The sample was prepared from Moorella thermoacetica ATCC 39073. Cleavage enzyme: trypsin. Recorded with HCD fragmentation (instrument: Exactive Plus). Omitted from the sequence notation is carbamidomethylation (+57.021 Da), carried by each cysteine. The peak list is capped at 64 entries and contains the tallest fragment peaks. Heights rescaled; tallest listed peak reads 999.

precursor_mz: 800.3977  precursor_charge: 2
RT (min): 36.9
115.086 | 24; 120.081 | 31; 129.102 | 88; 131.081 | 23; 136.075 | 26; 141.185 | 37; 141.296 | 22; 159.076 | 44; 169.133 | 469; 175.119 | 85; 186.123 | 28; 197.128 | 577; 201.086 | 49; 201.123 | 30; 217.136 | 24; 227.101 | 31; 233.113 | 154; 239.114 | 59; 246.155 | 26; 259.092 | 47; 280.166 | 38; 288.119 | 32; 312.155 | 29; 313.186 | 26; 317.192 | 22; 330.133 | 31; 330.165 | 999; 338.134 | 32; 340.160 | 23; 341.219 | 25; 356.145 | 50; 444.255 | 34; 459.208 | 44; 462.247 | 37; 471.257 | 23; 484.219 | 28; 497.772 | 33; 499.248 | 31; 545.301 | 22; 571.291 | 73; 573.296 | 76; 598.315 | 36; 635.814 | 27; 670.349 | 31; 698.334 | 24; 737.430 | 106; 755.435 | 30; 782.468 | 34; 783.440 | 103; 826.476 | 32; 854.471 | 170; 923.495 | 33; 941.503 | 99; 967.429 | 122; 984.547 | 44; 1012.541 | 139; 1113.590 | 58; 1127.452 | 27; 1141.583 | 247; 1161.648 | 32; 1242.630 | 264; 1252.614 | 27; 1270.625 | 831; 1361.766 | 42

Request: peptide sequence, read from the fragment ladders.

Charge 2+ and m/z 800.3977 put the neutral mass of the precursor at 1598.781 Da.

y series | from C-terminus | start H2O + H+ (19.018):
y2 233.113: +214.095 = a mass that would fit D + V
y3 330.165: +97.052 = P
y4 459.208: +129.043 = E
Whole peptide (MH+) minus the last y ion: 1140.58 = an unread stretch

The b-ion series, read from the N-terminus, with a start of 1.007 (one proton):
b2 201.123: +200.116 = a mass that would fit L/I + S, or T + V
b4 444.255: +243.132 = a mass that would fit D + K, or R + S
b5 573.296: +129.041 = E
b6 670.349: +97.053 = P
b7 783.440: +113.091 = L/I
b8 854.471: +71.031 = A
b9 941.503: +87.032 = S
b10 1012.541: +71.038 = A
b11 1141.583: +129.042 = E
b12 1270.625: +129.042 = E
Step from the last b ion to MH+ less water: 311.15 = an unread stretch

Together the steps give [200.116 Da][243.132 Da]EPLASAEEP[214.095 Da], with each open stretch written as its mass. I and L are not distinguished.

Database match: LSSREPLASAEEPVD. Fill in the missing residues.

200.116: LS, 200.116 by calculation
243.132: SR, 243.133 by calculation
214.095: VD, 214.095 by calculation
The peptide's calculated mass is 1598.779 Da.

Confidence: 0.99
Peak assignments:
- internal AS-CO, 131.081
- internal AS, 159.076
- internal PV-CO, 169.133
- internal PV, 197.128
- internal AE, 201.086
- b2, 201.123
- internal EP, 227.101
- y2, 233.113
- internal EE, 259.092
- internal SAE, 288.119
- y3-H2O, 312.155
- y3, 330.165
- internal EEP-H2O, 338.134
- internal EEP, 356.145
- b4, 444.255
- y4, 459.208
- b9-H2O²⁺, 462.247
- b9²⁺, 471.257
- b10-H2O²⁺, 497.772
- a5, 545.301
- b11²⁺, 571.291
- b5, 573.296
- b12²⁺, 635.814
- b6, 670.349
- a7, 755.435
- b7, 783.440
- a8, 826.476
- b8, 854.471
- b9-H2O, 923.495
- b9, 941.503
- a10, 984.547
- b10, 1012.541
- a11, 1113.590
- b11, 1141.583
- a12, 1242.630
- b12-H2O, 1252.614
- b12, 1270.625